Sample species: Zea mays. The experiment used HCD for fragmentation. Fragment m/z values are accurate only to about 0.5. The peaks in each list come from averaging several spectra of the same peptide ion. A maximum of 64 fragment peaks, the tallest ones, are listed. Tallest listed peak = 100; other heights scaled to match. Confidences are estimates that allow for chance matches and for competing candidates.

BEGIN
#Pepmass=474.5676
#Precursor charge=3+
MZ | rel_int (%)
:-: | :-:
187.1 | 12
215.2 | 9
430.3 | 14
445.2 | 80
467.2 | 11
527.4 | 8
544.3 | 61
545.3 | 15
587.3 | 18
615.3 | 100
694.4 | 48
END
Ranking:
1. C[+57.0215]HFVAIDIFN[+0.9840]GK 0.90
Monoisotopic mass: 1420.6809 Da | Stretches of unproven order: C1-F3, D7-K12
Marked peaks:
| m/z | ion |
|---|---|
| 615.3 | b(5)+ |
| 445.2 | b(3)+ |
| 544.3 | b(4)+ |
| 694.4 | y(6)+ |
| 587.3 | a(5)+ |
| 545.3 | b(4)+ isotope |
| 187.1 | y(2)-NH3+ |
| 527.4 | b(4)-NH3+ |